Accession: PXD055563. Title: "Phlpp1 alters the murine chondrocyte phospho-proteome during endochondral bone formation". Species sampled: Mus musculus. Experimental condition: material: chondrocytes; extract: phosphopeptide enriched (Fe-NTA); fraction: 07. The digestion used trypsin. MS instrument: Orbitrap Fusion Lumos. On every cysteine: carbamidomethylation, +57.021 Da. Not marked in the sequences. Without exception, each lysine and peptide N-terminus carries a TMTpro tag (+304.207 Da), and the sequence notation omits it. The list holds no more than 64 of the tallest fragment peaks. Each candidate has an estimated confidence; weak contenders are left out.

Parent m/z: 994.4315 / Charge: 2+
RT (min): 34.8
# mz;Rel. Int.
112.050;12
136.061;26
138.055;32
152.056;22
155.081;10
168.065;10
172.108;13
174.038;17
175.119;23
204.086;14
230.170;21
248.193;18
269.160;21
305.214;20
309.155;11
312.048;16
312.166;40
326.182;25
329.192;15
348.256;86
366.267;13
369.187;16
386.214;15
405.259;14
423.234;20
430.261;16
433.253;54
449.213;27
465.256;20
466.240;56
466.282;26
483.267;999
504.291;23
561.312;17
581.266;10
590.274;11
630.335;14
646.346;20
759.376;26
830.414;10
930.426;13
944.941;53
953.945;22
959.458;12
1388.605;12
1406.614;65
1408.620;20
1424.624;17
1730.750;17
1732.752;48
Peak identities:
y1 +R 175.119
y3 +PG 329.192
y4 +G 386.214
y5 +P 483.267
y10 930.426
y3-NH3 312.166
y4-NH3 369.187
y5-NH3 466.240
y6-NH3 581.266
PG internal 155.081
PGPG internal 309.155
intact tag 305.214
Best candidate: EAGS[Phospho]EAESSSADPGPGR
Reliability: moderate
Other possibilities: n/a